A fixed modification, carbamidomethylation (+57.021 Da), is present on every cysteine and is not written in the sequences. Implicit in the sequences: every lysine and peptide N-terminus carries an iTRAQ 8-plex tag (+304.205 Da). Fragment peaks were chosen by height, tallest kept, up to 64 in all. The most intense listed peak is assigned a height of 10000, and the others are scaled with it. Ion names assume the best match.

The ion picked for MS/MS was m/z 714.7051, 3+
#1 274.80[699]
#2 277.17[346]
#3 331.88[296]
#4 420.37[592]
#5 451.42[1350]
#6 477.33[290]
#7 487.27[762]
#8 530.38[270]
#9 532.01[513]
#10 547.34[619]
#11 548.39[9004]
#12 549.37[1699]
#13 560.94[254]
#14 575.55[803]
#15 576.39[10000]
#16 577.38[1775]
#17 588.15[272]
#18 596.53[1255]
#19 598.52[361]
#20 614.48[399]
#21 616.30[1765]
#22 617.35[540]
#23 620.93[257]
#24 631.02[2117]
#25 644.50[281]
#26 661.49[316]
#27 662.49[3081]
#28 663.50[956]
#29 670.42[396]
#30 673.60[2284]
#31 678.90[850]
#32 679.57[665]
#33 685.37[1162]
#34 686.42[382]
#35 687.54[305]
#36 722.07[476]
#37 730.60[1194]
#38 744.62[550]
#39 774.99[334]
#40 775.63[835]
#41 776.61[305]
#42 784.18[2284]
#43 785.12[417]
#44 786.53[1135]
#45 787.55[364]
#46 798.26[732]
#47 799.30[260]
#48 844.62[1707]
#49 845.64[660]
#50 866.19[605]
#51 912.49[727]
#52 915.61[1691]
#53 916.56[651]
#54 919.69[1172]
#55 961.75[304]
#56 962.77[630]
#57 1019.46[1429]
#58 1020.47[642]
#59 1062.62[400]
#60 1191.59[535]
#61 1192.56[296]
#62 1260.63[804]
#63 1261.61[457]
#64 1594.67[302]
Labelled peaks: 451.42 y(1) +K; 274.80 y(2)^2+ +P; 662.49 y(3) +N; 331.88 y(3)^2+; 775.63 y(4) +I; 614.48 y(7)^2+ +M[+31.9898]EC; 678.90 y(8)^2+ +E; 784.18 y(10)^2+ +PL; 420.37 b(1) +D; 477.33 b(2) +G; 576.39 b(3) +V; 673.60 b(4) +P; 786.53 b(5) +L; 915.61 b(6) +E; 1594.67 b(11); 644.50 y(3)-H2O; 774.99 y(10)-H2O^2+; 548.39 y(2) or a(3); 577.38 b(3) isotope; 663.50 y(3) isotope; 776.61 y(4) isotope; 787.55 b(5) isotope; 916.56 b(6) isotope
Candidate peptides:
1) DGVPLEM[+31.9898]ECINPK [90%]
Formula: C77[13C]14H152N22[15N]2O30S2
Monoisotopic mass: 2141.0958 Da
Precursor mass error: -1.1 ppm
Measured neutral mass: 2141.093 Da
Stretches of unproven order: M7-C9

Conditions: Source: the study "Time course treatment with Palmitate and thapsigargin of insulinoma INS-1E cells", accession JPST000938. Organism of origin: Rattus rattus. The protease used was trypsin. Measured on LTQ Orbitrap Velos (CID). Expect fragment mass errors of up to 0.5 m/z.